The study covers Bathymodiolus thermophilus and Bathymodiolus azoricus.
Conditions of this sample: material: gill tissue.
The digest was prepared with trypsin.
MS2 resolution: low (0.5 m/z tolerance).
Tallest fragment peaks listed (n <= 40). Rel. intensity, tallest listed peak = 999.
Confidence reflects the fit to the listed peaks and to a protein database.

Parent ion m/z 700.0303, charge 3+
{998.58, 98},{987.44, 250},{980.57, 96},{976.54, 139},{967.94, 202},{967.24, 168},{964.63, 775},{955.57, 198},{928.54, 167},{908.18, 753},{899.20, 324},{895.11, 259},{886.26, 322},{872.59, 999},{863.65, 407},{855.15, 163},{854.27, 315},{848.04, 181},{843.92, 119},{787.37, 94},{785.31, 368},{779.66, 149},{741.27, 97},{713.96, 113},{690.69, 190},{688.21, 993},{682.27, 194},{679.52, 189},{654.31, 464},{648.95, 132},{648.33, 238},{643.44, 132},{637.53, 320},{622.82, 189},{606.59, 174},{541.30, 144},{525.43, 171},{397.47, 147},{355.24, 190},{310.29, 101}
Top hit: GLLAGESLLGSLTTMEQSYK
Probability: 99%
Mods: none | Explained intensity: 59% | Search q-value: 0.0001 | Measured neutral mass: 2097.069 Da | Residues whose order the peaks leave open: G1-L2, S7-L8, G10-S11, Q17-S18
Fragment assignments: 310.29 [y2]; 355.24 [b4]; 541.30 [b6]; 622.82 [y11^2]; 648.33 [b14-18^2]; 654.31 [y5]; 679.52 [y12^2]; 713.96 [b15-18^2]; 741.27 [b8]; 779.66 [y14^2]; 785.31 [y6]; 787.37 [b16^2]; 843.92 [y15^2]; 872.59 [y16^2]; 886.26 [y7]; 895.11 [b18^2]; 908.18 [y17^2]; 955.57 [y18-18^2]; 964.63 [y18^2]; 976.54 [b19^2]; 980.57 [b11-18]; 987.44 [y8]; 998.58 [b11]